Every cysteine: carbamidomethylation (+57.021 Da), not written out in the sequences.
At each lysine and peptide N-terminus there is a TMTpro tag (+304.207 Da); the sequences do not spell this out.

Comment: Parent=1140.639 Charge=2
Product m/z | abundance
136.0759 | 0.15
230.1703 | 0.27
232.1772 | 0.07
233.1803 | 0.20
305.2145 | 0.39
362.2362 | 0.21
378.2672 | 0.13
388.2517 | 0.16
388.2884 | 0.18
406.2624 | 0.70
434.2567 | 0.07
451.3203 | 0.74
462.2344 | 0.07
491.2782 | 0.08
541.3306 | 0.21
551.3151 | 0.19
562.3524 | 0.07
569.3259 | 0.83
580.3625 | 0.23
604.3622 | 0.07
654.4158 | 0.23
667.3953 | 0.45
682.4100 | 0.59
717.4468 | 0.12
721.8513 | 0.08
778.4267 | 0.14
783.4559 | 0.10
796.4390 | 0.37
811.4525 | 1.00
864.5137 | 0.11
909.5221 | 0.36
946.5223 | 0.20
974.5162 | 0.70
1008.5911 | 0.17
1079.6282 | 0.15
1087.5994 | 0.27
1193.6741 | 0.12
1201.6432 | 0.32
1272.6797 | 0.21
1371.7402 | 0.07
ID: TYIEYLNAVIESEK
Reliability: 0.99
Could also be: none
Mods: only the fixed ones | Monoisotopic mass: 2279.2546 Da | Explained intensity: 85% | Cleavages seen: 13 of 13 | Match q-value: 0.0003 | Measured neutral mass: 2279.263 Da
Interpreted peaks: {"b4": 811.4525, "b2": 569.3259, "y1": 451.3203, "b1": 406.2624, "b5": 974.5162, "b3": 682.4100, "y3": 667.3953, "cleaved tag": 305.2145, "y4": 796.4390, "y5": 909.5221, "b7": 1201.6432, "b6": 1087.5994, "y2": 580.3625, "a3": 654.4158, "a2": 541.3306, "b8": 1272.6797, "a5": 946.5223, "b2-H2O": 551.3151, "y6": 1008.5911, "immonium Y": 136.0759, "y7": 1079.6282, "y4-H2O": 778.4267, "a1": 378.2672, "y8": 1193.6741, "a4": 783.4559, "int YLNA": 462.2344, "b9": 1371.7402, "y2-H2O": 562.3524}

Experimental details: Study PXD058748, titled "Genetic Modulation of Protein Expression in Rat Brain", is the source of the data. Species sampled: Rattus norvegicus. Experimental condition: material: whole brain. Digestion: trypsin. Run on Orbitrap Fusion, fragmented with HCD.